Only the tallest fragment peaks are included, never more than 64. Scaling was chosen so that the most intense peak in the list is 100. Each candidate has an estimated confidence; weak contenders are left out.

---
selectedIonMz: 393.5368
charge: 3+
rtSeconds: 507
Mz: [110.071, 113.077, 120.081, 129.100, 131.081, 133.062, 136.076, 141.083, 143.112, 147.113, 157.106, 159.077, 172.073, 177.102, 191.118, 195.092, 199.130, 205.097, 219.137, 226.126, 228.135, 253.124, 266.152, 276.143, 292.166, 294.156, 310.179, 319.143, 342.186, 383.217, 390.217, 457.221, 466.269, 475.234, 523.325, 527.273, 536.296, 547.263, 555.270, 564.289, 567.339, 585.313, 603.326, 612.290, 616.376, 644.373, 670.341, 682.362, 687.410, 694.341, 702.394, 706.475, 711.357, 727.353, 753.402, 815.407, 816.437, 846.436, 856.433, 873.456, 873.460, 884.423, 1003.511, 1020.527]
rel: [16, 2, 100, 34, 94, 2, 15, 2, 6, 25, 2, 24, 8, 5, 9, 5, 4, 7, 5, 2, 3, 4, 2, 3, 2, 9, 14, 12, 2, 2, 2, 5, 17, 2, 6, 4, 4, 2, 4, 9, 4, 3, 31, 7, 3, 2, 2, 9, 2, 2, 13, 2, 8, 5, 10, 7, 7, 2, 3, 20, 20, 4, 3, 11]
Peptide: SAFGNVHGVYK, firm, 99%
Modifications: none
Matched intensity: 67%
Bond coverage: 8 of 10
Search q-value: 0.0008
Precursor neutral mass: 1177.589 Da
Termini: one end was not made by the enzyme
Interpreted peaks:
110.07: Imm-H
120.08: Imm-F
131.08: a_2
136.08: Imm-Y
147.11: y_1
159.08: b_2
172.07: GN internal
177.10: FG-CO internal
205.10: FG internal
292.17: y_2-H2O
294.16: VHG internal
310.18: y_2
319.14: FGN internal
457.22: HGVY internal
466.27: y_4
603.33: y_5
702.39: y_6
816.44: y_7
856.43: y_8-NH3
873.46: y_8
1003.51: y_9-NH3
1020.53: y_9

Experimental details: The protein sample was treated with trypsin for digestion.